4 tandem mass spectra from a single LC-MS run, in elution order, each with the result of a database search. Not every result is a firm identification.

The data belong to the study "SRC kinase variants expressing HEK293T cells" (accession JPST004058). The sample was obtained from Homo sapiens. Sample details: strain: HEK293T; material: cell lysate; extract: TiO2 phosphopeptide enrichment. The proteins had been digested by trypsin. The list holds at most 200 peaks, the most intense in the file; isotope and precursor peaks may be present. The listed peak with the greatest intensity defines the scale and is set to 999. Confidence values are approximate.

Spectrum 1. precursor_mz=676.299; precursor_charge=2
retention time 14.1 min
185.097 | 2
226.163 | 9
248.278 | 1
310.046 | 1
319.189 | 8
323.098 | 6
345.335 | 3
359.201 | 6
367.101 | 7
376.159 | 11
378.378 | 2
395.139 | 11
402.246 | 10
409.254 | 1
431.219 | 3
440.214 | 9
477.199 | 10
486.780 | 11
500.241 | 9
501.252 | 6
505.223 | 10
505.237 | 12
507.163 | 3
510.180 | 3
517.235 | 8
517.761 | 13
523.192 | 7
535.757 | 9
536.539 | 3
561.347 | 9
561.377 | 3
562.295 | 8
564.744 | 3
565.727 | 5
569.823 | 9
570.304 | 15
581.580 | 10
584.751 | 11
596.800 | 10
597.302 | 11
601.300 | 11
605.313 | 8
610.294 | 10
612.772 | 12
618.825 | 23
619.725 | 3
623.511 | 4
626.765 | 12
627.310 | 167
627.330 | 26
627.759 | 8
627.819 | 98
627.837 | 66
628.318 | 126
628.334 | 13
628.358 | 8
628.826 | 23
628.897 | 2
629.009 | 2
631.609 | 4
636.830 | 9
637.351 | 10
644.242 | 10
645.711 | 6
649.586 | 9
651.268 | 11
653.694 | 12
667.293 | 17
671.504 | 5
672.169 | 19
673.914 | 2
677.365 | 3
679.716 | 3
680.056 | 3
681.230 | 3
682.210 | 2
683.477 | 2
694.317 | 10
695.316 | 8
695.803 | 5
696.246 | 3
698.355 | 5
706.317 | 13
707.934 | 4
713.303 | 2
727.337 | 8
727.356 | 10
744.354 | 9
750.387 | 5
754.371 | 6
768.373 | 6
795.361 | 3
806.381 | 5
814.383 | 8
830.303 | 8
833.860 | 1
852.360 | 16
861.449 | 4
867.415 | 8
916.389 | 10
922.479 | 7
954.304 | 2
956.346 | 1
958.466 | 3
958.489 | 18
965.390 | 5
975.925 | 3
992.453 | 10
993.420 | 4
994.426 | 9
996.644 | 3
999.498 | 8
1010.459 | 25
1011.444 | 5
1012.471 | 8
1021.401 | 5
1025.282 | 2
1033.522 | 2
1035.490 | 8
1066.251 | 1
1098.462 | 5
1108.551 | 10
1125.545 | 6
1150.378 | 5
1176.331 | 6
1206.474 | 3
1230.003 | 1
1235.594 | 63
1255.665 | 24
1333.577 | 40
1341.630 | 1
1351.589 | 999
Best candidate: DLDRPESQS(ph)PK
P(correct): 0.60
Other contenders: DLDRPES(ph)QSPK, probability 0.25
These differ only in where the modification sits.
Observed mass: 1350.583 Da
Annotated peaks (top candidate):
- y7, 852.360
- b4, 500.241
- b5, 597.302
- y7-H3PO4, 754.371
- b7-H2O, 795.361
- b9-H3PO4, 1010.459
- p-H3PO4²⁺, 627.310
- p-H2O²⁺, 667.293
- p, 1351.589

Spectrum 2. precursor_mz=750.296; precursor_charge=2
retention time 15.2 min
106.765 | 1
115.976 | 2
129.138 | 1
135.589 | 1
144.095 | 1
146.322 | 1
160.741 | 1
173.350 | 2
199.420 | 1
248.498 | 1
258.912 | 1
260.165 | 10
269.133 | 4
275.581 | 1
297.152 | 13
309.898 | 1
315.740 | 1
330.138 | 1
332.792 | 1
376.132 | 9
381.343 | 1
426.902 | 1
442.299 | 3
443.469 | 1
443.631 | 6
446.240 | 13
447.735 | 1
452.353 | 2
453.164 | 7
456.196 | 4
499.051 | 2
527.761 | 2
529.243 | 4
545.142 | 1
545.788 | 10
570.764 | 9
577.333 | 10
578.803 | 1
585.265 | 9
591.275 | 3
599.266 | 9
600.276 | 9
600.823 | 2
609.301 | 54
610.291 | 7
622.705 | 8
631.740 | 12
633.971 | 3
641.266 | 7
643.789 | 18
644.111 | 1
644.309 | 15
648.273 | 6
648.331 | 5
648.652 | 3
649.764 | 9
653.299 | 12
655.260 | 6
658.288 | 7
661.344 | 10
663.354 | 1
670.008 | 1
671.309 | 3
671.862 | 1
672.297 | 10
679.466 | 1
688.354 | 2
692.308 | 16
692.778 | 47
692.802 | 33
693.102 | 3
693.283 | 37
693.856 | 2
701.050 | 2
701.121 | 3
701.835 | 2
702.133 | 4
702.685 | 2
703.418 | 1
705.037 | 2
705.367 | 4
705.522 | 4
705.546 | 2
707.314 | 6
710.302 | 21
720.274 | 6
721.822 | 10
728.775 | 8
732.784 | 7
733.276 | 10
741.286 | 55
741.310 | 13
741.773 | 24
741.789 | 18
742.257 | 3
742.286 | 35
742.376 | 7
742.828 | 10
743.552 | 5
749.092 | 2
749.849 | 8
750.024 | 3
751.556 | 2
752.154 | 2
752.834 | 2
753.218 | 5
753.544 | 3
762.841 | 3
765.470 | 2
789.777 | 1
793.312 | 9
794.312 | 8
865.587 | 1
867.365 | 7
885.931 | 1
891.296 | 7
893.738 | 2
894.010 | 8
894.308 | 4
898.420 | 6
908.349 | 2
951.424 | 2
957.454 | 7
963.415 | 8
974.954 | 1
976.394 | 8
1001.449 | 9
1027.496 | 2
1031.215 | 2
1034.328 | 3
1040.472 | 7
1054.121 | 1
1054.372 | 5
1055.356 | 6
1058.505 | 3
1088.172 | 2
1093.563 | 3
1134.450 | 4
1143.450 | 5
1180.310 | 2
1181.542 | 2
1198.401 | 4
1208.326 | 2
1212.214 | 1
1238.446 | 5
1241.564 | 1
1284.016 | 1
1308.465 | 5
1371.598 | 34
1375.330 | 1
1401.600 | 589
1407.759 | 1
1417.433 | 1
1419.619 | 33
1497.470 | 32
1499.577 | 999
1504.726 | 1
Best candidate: DSYS(ph)SRDYPSSR
P(correct): 0.30
Other contenders: DS(ph)YSSRDYPSSR, probability 0.25; DSYSS(ph)RDYPSSR, probability 0.25
These differ only in where the modification sits.
Observed mass: 1498.577 Da
Annotated peaks (top candidate):
- y4, 446.240
- y5, 609.301
- y9, 1134.450
- y11²⁺, 692.778
- b7, 891.296
- b8, 1054.372
- b10, 1238.446
- y10-H3PO4²⁺, 600.276
- y11-H3PO4²⁺, 643.789
- b7-H3PO4, 793.312
- b11-NH3, 1308.465
- p-H2O²⁺, 741.286
- p-NH3²⁺, 741.773
- p, 1499.577
- y11²⁺ isotope, 693.283
- p-H2O²⁺ isotope, 741.789
- b7-H3PO4 isotope, 794.312

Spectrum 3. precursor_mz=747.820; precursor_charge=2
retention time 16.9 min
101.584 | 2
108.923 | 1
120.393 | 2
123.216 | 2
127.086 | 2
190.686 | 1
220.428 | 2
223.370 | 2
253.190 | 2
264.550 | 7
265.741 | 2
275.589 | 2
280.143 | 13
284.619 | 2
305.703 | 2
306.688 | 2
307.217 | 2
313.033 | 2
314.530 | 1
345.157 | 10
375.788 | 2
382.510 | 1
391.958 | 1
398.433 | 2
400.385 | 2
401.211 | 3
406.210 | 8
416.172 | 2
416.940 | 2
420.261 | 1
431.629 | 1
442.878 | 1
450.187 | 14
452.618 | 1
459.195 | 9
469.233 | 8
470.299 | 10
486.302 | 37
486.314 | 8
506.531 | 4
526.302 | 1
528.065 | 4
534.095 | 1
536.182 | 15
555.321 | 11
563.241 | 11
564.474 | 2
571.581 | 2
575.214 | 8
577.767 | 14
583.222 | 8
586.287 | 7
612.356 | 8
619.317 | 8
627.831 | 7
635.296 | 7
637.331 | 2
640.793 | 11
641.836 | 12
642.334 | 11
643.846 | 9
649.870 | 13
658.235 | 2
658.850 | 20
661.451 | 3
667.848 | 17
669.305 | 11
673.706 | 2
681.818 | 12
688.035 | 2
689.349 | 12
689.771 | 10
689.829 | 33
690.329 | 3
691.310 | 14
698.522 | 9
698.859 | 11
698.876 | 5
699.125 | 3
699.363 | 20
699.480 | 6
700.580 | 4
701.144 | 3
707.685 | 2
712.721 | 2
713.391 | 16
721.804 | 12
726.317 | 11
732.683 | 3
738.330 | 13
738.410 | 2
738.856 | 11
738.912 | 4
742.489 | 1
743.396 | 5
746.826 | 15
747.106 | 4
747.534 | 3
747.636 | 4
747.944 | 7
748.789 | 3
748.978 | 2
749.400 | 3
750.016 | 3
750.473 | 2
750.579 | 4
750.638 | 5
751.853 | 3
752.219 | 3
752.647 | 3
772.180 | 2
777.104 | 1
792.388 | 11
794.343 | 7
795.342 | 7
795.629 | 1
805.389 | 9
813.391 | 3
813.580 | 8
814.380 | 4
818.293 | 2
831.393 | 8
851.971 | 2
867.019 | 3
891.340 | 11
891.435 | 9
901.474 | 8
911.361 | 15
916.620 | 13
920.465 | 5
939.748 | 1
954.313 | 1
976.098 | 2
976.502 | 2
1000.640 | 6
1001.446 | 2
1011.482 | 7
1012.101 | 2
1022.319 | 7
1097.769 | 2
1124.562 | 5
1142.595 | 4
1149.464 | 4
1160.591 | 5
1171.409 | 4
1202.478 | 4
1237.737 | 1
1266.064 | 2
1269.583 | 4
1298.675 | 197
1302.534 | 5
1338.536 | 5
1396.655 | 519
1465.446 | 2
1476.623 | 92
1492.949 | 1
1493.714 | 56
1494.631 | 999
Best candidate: RS(ph)ATSTSAS(ph)PTLR
P(correct): 0.30
Other contenders: RSATS(ph)TSAS(ph)PTLR, probability 0.15; RSAT(ph)STSAS(ph)PTLR, probability 0.15; RSATST(ph)SAS(ph)PTLR, probability 0.10
These differ only in where the modification sits.
Observed mass: 1493.625 Da
Annotated peaks (top candidate):
- y4, 486.302
- y12, 1338.536
- b5, 583.222
- y5-H3PO4, 555.321
- y5-H2O, 635.296
- y7-H3PO4, 713.391
- y7-NH3, 794.343
- y9-H3PO4, 901.474
- y11-NH3²⁺, 577.767
- b6-H3PO4, 586.287
- b9-H3PO4, 911.361
- b12-H2O, 1302.534
- p, 1494.631
- y7-NH3 isotope, 795.342

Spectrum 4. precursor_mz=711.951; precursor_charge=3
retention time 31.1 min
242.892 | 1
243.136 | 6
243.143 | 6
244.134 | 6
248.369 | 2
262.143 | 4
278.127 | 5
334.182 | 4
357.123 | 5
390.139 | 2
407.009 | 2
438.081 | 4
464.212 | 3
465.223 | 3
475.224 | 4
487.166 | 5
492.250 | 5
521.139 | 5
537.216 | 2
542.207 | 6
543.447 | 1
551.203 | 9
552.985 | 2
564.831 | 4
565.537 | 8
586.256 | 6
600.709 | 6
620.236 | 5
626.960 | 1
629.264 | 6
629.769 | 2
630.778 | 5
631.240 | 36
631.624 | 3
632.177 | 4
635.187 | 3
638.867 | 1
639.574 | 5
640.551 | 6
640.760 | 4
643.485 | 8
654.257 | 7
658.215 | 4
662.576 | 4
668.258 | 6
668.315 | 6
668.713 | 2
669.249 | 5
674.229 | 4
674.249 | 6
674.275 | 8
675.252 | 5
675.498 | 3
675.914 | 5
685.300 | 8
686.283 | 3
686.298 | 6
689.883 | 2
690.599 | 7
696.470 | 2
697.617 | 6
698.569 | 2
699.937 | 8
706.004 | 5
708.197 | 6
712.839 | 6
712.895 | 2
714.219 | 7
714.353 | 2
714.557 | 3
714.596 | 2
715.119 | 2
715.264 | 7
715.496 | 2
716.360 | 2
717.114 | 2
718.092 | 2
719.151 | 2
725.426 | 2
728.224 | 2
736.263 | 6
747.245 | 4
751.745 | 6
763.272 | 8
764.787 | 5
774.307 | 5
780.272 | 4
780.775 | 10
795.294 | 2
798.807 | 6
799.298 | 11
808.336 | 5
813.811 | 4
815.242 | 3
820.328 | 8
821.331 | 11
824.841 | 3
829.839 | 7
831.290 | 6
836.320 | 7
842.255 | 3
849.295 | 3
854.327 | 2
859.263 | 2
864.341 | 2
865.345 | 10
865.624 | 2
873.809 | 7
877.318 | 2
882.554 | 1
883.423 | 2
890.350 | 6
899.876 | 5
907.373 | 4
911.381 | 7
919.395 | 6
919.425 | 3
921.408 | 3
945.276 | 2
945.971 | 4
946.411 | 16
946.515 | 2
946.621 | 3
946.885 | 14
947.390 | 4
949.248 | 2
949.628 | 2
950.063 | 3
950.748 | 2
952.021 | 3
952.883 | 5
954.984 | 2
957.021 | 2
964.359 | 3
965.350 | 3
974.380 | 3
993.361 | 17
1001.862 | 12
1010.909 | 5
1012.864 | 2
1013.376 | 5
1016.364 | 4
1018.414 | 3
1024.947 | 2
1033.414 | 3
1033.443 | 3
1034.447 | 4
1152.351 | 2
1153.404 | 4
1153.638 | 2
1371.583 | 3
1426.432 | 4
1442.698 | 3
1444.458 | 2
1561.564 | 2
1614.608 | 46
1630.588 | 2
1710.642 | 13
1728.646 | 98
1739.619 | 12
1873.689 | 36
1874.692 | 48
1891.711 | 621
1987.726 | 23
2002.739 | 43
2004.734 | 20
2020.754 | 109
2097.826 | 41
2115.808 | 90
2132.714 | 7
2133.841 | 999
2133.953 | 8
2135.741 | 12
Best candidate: LEYNY(ph)NSHNVY(ph)IMADK
P(correct): 0.60
Other contenders: LEYNYNS(ph)HNVY(ph)IMADK, probability 0.10; LEY(ph)NYNSHNVY(ph)IMADK, probability 0.10; LEY(ph)NY(ph)NSHNVYIMADK, probability 0.05
These differ only in where the modification sits.
Observed mass: 2132.831 Da
Annotated peaks (top candidate):
- y4, 464.212
- y6, 820.328
- y7, 919.395
- y8, 1033.443
- y10²⁺, 629.264
- y11, 1371.583
- y12, 1614.608
- y13, 1728.646
- y14, 1891.711
- y14³⁺, 631.240
- y15, 2020.754
- b2, 243.136
- b5, 763.272
- b6, 877.318
- b8²⁺, 551.203
- b15, 1987.726
- y12-H2O²⁺, 798.807
- y12-NH3²⁺, 799.298
- y13-H2O, 1710.642
- y14-H2O, 1873.689
- y14-NH3, 1874.692
- y15-H2O, 2002.739
- p, 2133.841
- internal-Y(ph)I, 357.123
- internal-YNY(ph)N, 635.187
- y10²⁺ isotope, 629.769